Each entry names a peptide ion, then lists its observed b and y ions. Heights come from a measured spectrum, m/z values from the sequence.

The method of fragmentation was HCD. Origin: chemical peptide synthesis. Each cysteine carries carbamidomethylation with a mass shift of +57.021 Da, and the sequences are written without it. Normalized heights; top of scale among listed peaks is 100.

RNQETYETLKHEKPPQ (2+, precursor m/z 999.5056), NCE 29
- 341.182  100 y3
- 1657.829  40 b13
- 829.418  36 b13(2+)
- 765.371  14 b12(2+)
- 1263.633  14 b10
- 244.129  13 y2
- 877.945  13 b14(2+)
- 469.277  11 y4
- 1529.734  9 b12
- 735.378  7 y6
- 921.406  4 b7
- 1135.538  4 b9
- 1400.692  4 b11
- 528.253  3 b4
- 926.471  3 b15(2+)
- 598.320  2 y5
- 863.473  2 y7
- 147.076  1 y1

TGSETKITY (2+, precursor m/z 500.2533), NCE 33
- 182.081  100 y1
- 159.076  92 b2
- 283.129  61 y2
- 625.356  32 y5
- 717.378  32 b7
- 375.151  18 b4
- 246.108  17 b3
- 524.308  17 y4
- 818.425  13 b8
- 604.294  12 b6
- 841.430  12 y7
- 898.452  10 y8
- 359.193  9 b7(2+)
- 476.199  9 b5
- 754.398  9 y6
- 396.213  5 y3
- 377.703  3 y6(2+)
- 409.716  3 b8(2+)
- 313.181  2 y5(2+)
- 421.219  1 y7(2+)

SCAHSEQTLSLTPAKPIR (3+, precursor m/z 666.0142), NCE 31
- 681.441  100 y6
- 341.224  33 y6(2+)
- 782.488  23 y7
- 982.604  16 y9
- 901.347  14 b8
- 385.256  12 y3
- 391.748  11 y7(2+)
- 551.235  10 b10(2+)
- 1101.463  10 b10
- 451.177  8 b8(2+)
- 800.299  8 b7
- 895.572  8 y8
- 584.388  7 y5
- 658.301  7 b12(2+)
- 456.166  6 b4
- 513.351  6 y4
- 770.938  6 y14(2+)
- 1014.431  6 b9
- 175.119  4 y1
- 248.070  4 b2
- 491.806  4 y9(2+)
- 507.719  4 b9(2+)
- 543.198  4 b5
- 672.241  4 b6
- 839.468  4 y15(2+)
- 400.653  3 b7(2+)
- 874.986  3 y16(2+)
- 448.290  2 y8(2+)
- 1095.688  2 y10
- 1315.595  2 b12
- 548.348  1 y10(2+)
- 1214.547  1 b11

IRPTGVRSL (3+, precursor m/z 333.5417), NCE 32
- 531.325  100 y5
- 443.267  82 y8(2+)
- 375.235  74 y3
- 270.192  56 b2
- 632.373  54 y6
- 474.303  35 y4
- 525.314  32 b5
- 434.262  21 b8(2+)
- 729.425  19 y7
- 132.102  16 y1
- 390.746  11 b7(2+)
- 219.134  9 y2
- 468.293  7 b4

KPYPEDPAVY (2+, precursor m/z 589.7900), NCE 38
- 898.430  100 b8
- 730.341  86 b6
- 182.081  66 y1
- 389.218  23 b3
- 281.150  12 y2
- 997.499  11 b9
- 226.155  10 b2
- 615.314  8 b5
- 827.393  8 b7
- 365.674  4 b6(2+)
- 414.200  4 b7(2+)
- 449.239  2 y4

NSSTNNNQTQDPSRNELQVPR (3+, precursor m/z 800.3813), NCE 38
- 598.331  100 y10(2+)
- 272.172  11 y2
- 175.119  9 y1
- 202.082  9 b2
- 770.397  9 y13(2+)
- 834.427  6 y14(2+)
- 891.448  6 y15(2+)
- 612.383  5 y5
- 719.873  5 y12(2+)
- 855.468  5 y7
- 948.470  5 y16(2+)
- 655.844  4 y11(2+)
- 1005.491  4 y17(2+)
- 1056.015  3 y18(2+)
- 1195.654  3 y10

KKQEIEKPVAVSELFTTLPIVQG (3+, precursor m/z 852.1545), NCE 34
- 204.098  100 y2
- 790.456  86 b14(2+)
- 129.102  62 b2(2+)
- 513.303  61 y5
- 303.166  60 y3
- 863.991  52 b15(2+)
- 1021.580  43 b18(2+)
- 733.914  42 b13(2+)
- 965.038  31 b17(2+)
- 756.425  27 b6
- 514.298  22 b4
- 627.382  22 b5
- 884.520  21 b7
- 576.343  18 b10(2+)
- 625.877  18 b11(2+)
- 914.514  17 b16(2+)
- 626.387  16 y6
- 669.393  10 b12(2+)
- 1126.649  10 b20(2+)
- 385.256  8 b3
- 1250.747  8 b11
- 257.197  7 b2
- 1080.641  7 b9

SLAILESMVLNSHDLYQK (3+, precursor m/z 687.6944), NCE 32
- 272.160  100 b3
- 201.123  96 b2
- 1117.564  52 y9
- 838.919  48 y14(2+)
- 147.113  36 y1
- 717.856  36 y12(2+)
- 1004.480  36 y8
- 1216.632  36 y10
- 782.377  24 y13(2+)
- 890.437  20 y7
- 385.245  16 b4
- 438.235  16 y3
- 674.340  16 y11(2+)
- 930.980  16 y16(2+)
- 275.171  12 y2
- 551.319  12 y4
- 559.285  12 y9(2+)
- 608.820  12 y10(2+)
- 803.405  12 y6
- 895.461  12 y15(2+)
- 1347.673  12 y11
- 1434.705  12 y12
- 666.346  8 y5
- 1563.747  4 y13

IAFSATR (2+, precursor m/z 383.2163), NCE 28
- 581.304  100 y5
- 652.341  59 y6
- 434.236  31 y4
- 185.128  26 b2
- 347.204  8 y3
- 175.119  4 y1
- 291.156  4 y5(2+)
- 276.167  2 y2

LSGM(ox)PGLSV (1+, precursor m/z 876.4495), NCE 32
- 472.277  100 y5
- 405.180  19 b4
- 258.145  15 b3
- 559.254  9 b6
- 201.123  5 b2
- 205.118  5 y2
- 672.339  5 b7
- 318.202  3 y3
- 375.224  2 y4
- 759.371  2 b8
- 502.233  1 b5
- 619.312  1 y6

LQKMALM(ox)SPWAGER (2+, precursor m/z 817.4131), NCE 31
- 696.842  100 y12(2+)
- 1133.541  70 y10
- 242.150  68 b2
- 1264.581  64 y11
- 802.384  57 y7
- 715.352  43 y6
- 949.420  43 y8
- 1062.504  43 y9
- 501.285  39 b4
- 1392.676  32 y12
- 572.323  20 b5
- 361.183  18 y3
- 175.119  16 y1
- 370.245  14 b3
- 685.407  14 b6
- 760.871  14 y13(2+)
- 432.220  11 y4
- 832.442  7 b7
- 618.299  5 y5
- 919.474  5 b8

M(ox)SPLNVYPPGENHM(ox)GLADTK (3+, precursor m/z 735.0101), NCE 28
- 691.822  100 y13(2+)
- 773.354  48 y14(2+)
- 248.160  28 y2
- 235.075  23 b2
- 658.323  14 b6
- 984.978  14 y18(2+)
- 1382.637  14 y13
- 879.909  12 y16(2+)
- 643.296  10 y12(2+)
- 1285.584  8 y12
- 821.386  6 b7
- 445.212  5 b4
- 147.113  4 y1
- 822.888  4 y15(2+)
- 936.451  4 y17(2+)
- 332.127  3 b3
- 751.365  3 y7
- 1188.531  3 y11
- 888.424  2 y8
- 363.187  1 y3
- 434.225  1 y4
- 594.769  1 y11(2+)
- 978.435  1 b18(2+)

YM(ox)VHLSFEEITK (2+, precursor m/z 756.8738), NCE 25
- 853.430  100 y7
- 1103.573  95 y9
- 966.514  88 y8
- 601.824  68 y10(2+)
- 1202.642  64 y10
- 248.160  62 y2
- 311.106  60 b2
- 1152.503  58 b9
- 552.290  56 y9(2+)
- 660.317  48 b5
- 1265.587  44 b10
- 547.233  38 b4
- 675.342  37 y11(2+)
- 410.174  34 b3
- 147.113  28 y1
- 576.755  26 b9(2+)
- 490.287  23 y4
- 1023.460  21 b8
- 766.398  19 y6
- 1366.635  17 b11
- 361.245  16 y3
- 747.349  16 b6
- 619.330  12 y5
- 683.821  11 b11(2+)
- 633.297  4 b10(2+)
- 894.418  3 b7

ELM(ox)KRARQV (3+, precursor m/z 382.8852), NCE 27
- 452.761  100 y7(2+)
- 379.243  62 y6(2+)
- 515.285  46 b8(2+)
- 509.303  38 y8(2+)
- 315.196  23 y5(2+)
- 473.283  12 y4
- 451.255  8 b7(2+)
- 118.086  4 y1